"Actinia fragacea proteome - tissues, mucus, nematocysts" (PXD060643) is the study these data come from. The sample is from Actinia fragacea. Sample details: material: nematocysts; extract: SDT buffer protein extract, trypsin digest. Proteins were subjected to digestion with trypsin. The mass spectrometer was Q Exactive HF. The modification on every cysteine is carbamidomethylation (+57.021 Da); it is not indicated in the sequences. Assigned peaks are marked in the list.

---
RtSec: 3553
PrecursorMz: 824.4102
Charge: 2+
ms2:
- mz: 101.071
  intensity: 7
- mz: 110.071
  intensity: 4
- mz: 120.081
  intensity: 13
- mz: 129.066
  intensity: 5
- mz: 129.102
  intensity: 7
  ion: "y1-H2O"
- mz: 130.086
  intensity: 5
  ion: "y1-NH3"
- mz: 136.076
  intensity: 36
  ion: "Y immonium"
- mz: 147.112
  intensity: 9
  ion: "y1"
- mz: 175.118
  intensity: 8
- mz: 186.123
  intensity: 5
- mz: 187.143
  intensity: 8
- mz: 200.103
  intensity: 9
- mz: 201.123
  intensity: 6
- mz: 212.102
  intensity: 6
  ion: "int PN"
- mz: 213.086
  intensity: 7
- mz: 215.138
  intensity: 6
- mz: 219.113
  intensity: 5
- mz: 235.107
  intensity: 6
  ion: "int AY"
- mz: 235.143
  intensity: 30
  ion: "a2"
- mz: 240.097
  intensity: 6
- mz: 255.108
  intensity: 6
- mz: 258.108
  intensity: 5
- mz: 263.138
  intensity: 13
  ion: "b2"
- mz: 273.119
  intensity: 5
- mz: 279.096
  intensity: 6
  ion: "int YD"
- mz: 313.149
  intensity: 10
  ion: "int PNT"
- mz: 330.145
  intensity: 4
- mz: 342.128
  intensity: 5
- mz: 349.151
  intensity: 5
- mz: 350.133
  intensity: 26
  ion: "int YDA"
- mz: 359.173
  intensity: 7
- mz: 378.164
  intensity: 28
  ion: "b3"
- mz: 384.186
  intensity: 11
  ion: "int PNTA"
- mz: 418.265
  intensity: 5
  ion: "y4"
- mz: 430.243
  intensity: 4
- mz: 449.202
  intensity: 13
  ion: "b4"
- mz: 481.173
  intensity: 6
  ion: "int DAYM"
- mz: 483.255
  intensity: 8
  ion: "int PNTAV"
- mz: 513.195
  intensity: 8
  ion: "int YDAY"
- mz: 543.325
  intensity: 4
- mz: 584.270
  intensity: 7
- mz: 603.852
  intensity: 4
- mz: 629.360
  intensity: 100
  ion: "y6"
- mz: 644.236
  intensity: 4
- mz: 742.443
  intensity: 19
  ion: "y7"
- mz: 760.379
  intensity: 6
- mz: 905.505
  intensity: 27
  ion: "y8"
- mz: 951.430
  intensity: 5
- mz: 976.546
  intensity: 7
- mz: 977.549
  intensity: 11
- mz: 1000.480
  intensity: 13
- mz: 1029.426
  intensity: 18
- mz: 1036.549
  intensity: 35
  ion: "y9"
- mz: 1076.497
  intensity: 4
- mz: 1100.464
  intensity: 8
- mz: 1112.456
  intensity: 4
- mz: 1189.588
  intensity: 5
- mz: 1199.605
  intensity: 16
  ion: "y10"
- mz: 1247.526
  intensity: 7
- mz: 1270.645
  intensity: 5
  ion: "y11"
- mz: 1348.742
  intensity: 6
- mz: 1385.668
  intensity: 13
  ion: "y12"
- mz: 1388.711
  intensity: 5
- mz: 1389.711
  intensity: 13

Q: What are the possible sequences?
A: VYDAYMYIPNTAVK
Estimated probability: 0.99

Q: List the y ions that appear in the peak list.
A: y1, y4, y6, y7, y8, y9, y10, y11 and y12.

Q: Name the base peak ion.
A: The peak at m/z 629.360 is the ion y6, which here means the last 6 residues (PNTAVK), charge 1+.

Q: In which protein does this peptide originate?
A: Uncharacterized protein LOC116290565 (LOC116290565, A0A6P8HLJ6, Actinia tenebrosa), residues 251 to 264.